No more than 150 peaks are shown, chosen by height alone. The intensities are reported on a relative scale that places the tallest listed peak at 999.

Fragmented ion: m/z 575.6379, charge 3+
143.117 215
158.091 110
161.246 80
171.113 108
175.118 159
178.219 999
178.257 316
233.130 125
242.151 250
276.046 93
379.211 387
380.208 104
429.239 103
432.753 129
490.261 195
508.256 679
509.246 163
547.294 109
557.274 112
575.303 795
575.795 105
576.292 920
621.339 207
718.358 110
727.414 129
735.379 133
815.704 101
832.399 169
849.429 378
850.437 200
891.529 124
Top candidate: GIIQYSTINNLEFGR
Chance of being right: 99%
Theoretical neutral mass: 1723.8893 Da
Error: +1.5 ppm
Explained intensity: 40%
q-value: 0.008
Observed mass: 1723.892 Da
Order not fixed by the main ion series: G1-I2, I3-I8, F13-G14
Peak identities: 508.256: y4 | 379.211: y3 | 849.429: y7 | 242.151: int(IQ) | 143.117: a2 | 621.339: y5 | 850.437: y7 13C | 832.399: y7-17 | 175.118: y1 | 735.379: y6 | 718.358: y6-17 | 158.091: y1-17 | 171.113: b2

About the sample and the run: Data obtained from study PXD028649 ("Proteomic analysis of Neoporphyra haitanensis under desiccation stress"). Organism of origin: Pyropia haitanensis. The sample: material: thalli; treatment: desiccation to 5% relative water content. Digestion enzyme: trypsin. Acquired on Orbitrap Fusion Lumos with HCD.